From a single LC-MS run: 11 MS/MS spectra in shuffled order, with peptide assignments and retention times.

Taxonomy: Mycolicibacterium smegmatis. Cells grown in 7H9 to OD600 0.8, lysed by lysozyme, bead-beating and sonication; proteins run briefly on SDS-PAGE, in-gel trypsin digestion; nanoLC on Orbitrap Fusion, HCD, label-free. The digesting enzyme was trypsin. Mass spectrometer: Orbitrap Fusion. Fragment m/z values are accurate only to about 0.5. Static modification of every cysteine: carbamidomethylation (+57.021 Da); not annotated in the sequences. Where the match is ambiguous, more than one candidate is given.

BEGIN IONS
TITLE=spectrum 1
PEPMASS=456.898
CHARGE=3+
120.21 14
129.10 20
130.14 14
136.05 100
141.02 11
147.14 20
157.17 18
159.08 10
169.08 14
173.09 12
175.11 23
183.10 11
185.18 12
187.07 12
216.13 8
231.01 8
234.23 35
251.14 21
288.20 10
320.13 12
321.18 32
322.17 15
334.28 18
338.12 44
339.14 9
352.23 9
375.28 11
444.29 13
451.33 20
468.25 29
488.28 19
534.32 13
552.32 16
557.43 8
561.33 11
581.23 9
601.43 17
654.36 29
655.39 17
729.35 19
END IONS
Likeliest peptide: SLHLTYGEFSSK
Confidence: 99%
Annotation: 136.05 immonium Y | 338.12 b3 | 234.23 y2 | 321.18 y3 | 468.25 y4 | 654.36 y6 | 451.33 b4 or b8^2+ | 129.10 y1-18 | 147.14 y1 | 552.32 b5 | 120.21 immonium F | 534.32 b5-18 | 173.09 a2 | 183.10 b2-18 | 216.13 y2-18
tR = 44.2 min

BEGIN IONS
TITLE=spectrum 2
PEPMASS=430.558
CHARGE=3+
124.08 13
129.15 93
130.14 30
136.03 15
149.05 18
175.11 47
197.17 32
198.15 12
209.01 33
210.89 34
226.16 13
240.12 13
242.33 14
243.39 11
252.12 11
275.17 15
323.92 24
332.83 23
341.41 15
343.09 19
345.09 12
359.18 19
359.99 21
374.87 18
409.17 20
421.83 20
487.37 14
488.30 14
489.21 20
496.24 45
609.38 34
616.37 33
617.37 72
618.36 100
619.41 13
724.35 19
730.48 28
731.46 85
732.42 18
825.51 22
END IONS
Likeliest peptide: KQAHTDLSAYR
Confidence: 99%
Annotation: 129.15 b2^2+ | 175.11 y1 | 496.24 y4 | 609.38 y5 | 825.51 y7 | 409.17 y3 | 724.35 y6 | 136.03 immonium Y | 341.41 b6^2+ | 240.12 b2-17
tR = 21.2 min

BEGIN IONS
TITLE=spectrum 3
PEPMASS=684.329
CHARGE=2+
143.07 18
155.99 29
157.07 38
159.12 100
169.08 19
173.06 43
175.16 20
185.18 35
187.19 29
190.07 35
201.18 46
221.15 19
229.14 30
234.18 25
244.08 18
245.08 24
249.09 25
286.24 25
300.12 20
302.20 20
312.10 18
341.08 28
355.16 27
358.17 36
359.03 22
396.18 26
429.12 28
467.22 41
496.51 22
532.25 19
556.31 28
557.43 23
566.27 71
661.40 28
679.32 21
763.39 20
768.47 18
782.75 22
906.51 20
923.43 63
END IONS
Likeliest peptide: TM(ox)FAVLEDIAANG
Confidence: 99%
Annotation: 566.27 b5 | 923.43 b8 | 173.06 y2-17 | 467.22 b4 | 190.07 y2 | 661.40 b6-18 | 396.18 b3 | 249.09 b2 | 679.32 b6 | 221.15 a2 | 244.08 y3-17
tR = 103.2 min

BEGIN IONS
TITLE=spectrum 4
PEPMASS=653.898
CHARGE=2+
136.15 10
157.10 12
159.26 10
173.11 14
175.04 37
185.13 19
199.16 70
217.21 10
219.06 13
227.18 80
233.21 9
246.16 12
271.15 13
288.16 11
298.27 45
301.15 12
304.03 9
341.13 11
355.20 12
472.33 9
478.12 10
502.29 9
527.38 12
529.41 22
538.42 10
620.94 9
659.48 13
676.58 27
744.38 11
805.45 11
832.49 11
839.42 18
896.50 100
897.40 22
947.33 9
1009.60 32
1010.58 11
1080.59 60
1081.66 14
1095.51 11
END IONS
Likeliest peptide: LLALGYFAAVLR
Confidence: 99%
Annotation: 896.50 y8 | 227.18 b2 | 199.16 a2 | 1080.59 y10 | 298.27 b3 | 175.04 y1 | 1009.60 y9 | 897.40 y8 M+1 | 529.41 y5 | 839.42 y7 | 1081.66 y10 M+1 | 659.48 y6-17 | 271.15 y2-17 | 157.10 y1-18 | 1010.58 y9 M+1 | 288.16 y2 | 136.15 immonium Y
tR = 105.7 min

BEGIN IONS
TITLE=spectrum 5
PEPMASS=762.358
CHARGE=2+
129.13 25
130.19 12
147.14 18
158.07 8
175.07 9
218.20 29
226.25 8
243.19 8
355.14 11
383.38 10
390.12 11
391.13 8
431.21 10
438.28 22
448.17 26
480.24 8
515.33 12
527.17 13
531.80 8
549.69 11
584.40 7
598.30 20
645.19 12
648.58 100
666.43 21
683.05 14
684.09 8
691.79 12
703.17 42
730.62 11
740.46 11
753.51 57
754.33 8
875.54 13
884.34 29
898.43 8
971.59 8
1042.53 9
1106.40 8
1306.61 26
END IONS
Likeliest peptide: NAANRVEESYGDAK
Confidence: 98%
Annotation: 753.51 p-18^2+ | 884.34 b8 | 218.20 y2 | 1306.61 b12 | 129.13 y1-18 | 598.30 a6 | 147.14 y1 | 527.17 b5 | 390.12 y4 | 158.07 a2 | 898.43 y8 | 971.59 b9
tR = 23.0 min

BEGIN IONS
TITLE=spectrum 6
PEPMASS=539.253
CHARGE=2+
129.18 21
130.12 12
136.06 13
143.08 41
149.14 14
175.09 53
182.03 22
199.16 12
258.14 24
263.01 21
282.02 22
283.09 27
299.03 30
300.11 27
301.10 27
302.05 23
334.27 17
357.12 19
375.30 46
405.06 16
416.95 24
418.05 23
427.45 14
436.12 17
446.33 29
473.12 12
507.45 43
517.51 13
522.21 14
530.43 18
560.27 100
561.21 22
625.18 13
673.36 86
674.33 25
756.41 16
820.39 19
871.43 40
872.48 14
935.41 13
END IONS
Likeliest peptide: AADM(ox)LNAAER
Confidence: 99%
Annotation: 560.27 y5 | 673.36 y6 | 175.09 y1 | 375.30 y3 | 143.08 b2 | 446.33 y4 | 674.33 y6 M+1 | 258.14 b3 | 561.21 y5 M+1 | 820.39 y7 | 530.43 p-18^2+ | 756.41 b8-18 | 405.06 b4 | 935.41 y8
tR = 22.9 min

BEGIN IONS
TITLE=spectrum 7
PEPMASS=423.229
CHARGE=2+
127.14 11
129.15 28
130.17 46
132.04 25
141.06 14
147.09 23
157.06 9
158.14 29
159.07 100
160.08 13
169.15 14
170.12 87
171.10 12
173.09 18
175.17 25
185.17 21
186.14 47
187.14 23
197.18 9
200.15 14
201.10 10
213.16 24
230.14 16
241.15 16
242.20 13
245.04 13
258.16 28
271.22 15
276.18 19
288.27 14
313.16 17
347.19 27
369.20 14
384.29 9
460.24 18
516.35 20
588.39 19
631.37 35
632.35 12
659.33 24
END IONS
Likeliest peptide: WAGALAEK
Confidence: 99%
Annotation: 258.16 b2 | 347.19 y3 | 659.33 y7 | 147.09 y1 | 276.18 y2 | 588.39 y6 | 460.24 y4 | 230.14 a2
tR = 31.1 min

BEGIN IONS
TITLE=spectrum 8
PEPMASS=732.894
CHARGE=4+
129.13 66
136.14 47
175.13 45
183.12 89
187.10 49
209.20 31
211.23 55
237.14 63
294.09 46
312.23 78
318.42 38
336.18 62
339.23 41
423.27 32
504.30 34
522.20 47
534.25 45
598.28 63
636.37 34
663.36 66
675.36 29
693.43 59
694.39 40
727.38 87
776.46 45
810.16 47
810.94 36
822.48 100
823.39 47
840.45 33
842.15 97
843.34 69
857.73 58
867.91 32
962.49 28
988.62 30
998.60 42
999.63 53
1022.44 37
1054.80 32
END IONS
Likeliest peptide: HVVSVNGEPITLPLKEFDLLEYLM(ox)R
Confidence: 99%
Annotation: 822.48 b8 | 842.15 y13^2+ | 727.38 y5 | 237.14 b2 | 598.28 y4 | 336.18 b3 | 693.43 b7 | 857.73 b16^2+ | 823.39 b8 M+1 | 136.14 immonium Y | 175.13 y1 | 504.30 b5-18 | 636.37 b6 | 840.45 y6 | 423.27 b4 | 209.20 a2 | 988.62 b18^2+ | 675.36 b7-18
tR = 103.8 min

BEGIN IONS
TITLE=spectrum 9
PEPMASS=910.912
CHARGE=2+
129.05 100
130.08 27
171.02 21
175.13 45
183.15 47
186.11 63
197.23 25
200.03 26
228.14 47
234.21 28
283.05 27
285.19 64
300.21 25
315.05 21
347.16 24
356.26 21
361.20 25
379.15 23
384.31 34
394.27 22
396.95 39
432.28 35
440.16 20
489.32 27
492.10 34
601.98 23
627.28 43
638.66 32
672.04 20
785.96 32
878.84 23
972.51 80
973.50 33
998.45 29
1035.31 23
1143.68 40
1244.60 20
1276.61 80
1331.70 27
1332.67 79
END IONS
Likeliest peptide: VQM(ox)GIGGGWYEHEWR
Confidence: 99%
Annotation: 1276.61 y10 | 228.14 b2 | 175.13 y1 | 627.28 y4 | 432.28 b4 | 638.66 y10^2+ | 1331.70 b12 | 200.03 a2 | 361.20 y2 | 347.16 a3
tR = 55.7 min

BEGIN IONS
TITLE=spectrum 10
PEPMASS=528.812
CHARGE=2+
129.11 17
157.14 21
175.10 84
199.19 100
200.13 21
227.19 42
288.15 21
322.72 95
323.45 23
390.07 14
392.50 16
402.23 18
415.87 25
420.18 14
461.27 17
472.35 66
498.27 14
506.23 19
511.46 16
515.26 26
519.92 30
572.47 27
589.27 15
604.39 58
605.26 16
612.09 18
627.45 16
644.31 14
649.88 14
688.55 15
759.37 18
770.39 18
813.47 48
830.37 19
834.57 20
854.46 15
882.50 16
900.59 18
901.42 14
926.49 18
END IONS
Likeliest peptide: IIADEAIRR
Confidence: 99%
Annotation: 199.19 a2 | 322.72 y5^2+ | 175.10 y1 | 472.35 y8^2+ | 227.19 b2 | 519.92 p-18^2+ | 515.26 y4 | 415.87 y7^2+ | 830.37 y7 | 926.49 y8-17 | 759.37 y6 | 882.50 b8 | 854.46 a8 | 498.27 y4-17 | 644.31 y5
tR = 26.5 min

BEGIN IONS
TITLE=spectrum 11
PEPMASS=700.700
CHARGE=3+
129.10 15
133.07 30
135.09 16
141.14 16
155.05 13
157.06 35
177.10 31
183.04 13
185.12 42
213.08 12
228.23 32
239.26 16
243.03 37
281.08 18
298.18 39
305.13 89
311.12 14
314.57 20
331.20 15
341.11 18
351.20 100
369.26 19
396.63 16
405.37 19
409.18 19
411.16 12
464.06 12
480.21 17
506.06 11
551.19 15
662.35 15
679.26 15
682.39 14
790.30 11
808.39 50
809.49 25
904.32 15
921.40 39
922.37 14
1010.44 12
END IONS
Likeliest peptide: ALEPAEVLENLLEQAEGFK
Confidence: 99%
Annotation: 351.20 y3 | 808.39 y7 | 185.12 b2 | 921.40 y8 | 157.06 a2 | 809.49 y7 M+1 | 480.21 y4 | 662.35 y6-17 | 551.19 y5 | 129.10 y1-18 | 679.26 y6 | 682.39 a7 | 922.37 y8 M+1 | 411.16 b4 | 790.30 y7-18
tR = 111.9 min